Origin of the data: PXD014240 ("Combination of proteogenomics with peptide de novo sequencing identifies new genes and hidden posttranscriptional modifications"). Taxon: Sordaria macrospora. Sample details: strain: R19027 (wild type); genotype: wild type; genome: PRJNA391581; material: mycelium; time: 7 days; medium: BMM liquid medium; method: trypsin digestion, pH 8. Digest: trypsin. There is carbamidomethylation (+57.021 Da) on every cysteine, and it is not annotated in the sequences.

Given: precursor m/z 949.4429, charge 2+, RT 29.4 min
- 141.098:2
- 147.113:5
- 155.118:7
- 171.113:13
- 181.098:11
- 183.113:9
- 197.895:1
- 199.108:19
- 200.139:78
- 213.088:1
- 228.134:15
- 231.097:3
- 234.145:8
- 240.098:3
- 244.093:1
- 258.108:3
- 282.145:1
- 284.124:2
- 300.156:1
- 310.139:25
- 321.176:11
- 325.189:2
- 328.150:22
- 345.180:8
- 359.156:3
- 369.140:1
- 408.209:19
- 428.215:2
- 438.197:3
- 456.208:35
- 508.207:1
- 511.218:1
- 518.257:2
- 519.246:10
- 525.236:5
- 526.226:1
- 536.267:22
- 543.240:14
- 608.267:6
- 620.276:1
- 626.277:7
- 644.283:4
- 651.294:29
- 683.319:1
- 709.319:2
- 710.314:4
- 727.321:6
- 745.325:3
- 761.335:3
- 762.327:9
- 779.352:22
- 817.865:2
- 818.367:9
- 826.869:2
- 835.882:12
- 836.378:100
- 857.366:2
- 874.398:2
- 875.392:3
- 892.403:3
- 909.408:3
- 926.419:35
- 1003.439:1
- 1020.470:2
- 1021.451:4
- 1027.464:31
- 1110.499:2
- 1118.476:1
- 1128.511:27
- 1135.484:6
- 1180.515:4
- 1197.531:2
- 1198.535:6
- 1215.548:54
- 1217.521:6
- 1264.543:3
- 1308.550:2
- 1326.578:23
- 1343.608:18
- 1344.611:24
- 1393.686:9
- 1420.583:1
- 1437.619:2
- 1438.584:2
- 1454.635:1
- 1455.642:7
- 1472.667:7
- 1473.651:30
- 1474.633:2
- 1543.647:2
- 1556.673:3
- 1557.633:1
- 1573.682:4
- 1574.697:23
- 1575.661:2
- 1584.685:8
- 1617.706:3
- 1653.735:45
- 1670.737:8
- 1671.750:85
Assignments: 147.113 -> y1 +K, 234.145 -> y2 +S, 321.176 -> y3 +S, 408.209 -> y4 +S, 536.267 -> y5 +Q, 651.294 -> y6 +D, 779.352 -> y7 +Q, 926.419 -> y8 +F, 1027.464 -> y9 +T, 1128.511 -> y10 +T, 1215.548 -> y11 +S, 1343.608 -> y12 +Q, 1573.682 -> y14 +TE, 1670.737 -> y15 +P, 835.882 -> y15 2+, 228.134 -> b2 +NI, 325.189 -> b3 +P, 518.257 -> y5-H2O, 519.246 -> y5-NH3, 761.335 -> y7-H2O, 762.327 -> y7-NH3, 1110.499 -> y10-H2O, 1197.531 -> y11-H2O, 1326.578 -> y12-NH3, 1454.635 -> y13-H2O, 1556.673 -> y14-NH3, 1653.735 -> y15-NH3, 826.869 -> y15-H2O 2+, 1344.611 -> b12-H2O, 1473.651 -> b13-NH3, 200.139 -> a2, 171.113 -> int(PT-CO), 181.098 -> int(PT-H2O), 199.108 -> int(PT), 213.088 -> int(TE-H2O), 231.097 -> int(TE), 240.098 -> int(EQ-H2O), 244.093 -> int(QD), 258.108 -> int(EQ), 310.139 -> int(PTE-H2O), 328.150 -> int(PTE), 359.156 -> int(TEQ), 456.208 -> int(PTEQ), 543.240 -> int(PTEQS), 644.283 -> int(PTEQST)
Possible identities:
- NIPTEQSTTFQDQSSSK	99%
Modifications: none
Calculated mass: 1896.8701 Da
Mass error: +0.6 ppm
Share of listed intensity explained: 65%
Backbone bonds with an ion: 14 of 16
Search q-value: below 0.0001
From protein: Uncharacterized protein (SMACR_05340, A0A8S8ZSR6)
Location: 241-257
Stretches of unproven order: N1-I2, T4-E5